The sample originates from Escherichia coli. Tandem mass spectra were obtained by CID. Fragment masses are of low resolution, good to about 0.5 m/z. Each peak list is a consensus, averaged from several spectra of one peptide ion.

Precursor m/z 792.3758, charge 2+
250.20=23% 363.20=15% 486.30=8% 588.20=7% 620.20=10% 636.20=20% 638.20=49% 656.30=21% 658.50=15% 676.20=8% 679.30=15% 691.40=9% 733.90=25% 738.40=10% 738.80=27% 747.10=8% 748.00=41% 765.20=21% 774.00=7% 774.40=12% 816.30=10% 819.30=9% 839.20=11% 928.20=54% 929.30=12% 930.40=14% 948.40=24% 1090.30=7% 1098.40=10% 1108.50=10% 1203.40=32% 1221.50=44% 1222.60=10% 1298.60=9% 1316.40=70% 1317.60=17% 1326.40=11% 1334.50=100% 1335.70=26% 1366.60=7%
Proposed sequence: EKLDGLYEC[Carbamidomethyl]ILC[Carbamidomethyl]A, 99%
Modified residues: carbamidomethylation on C9 and carbamidomethylation on C12; Molecular formula: C68H110N16O23S2; Explained intensity: 68%; Bonds covered: 9 of 12; Organism: Escherichia coli; Order not shown by the fragments: E1-K2, L3-D4, G5-L6
Fragment assignments:
1334.50 b11+
928.20 y7+
638.20 b6-H2O+
1221.50 b10+
748.00 b12++
1203.40 b10-H2O+
1335.70 b11+ isotope
948.40 b8+
250.20 y2+
765.20 y6+
656.30 b6+
636.20 y5+
363.20 y3+
930.40 b8-H2O+
929.30 y7+ isotope
1326.40 y11+
1098.40 y9+
1222.60 b10+ isotope
1108.50 b9+
819.30 b7+
486.30 b4+
747.10 y6-H2O+
1090.30 b9-H2O+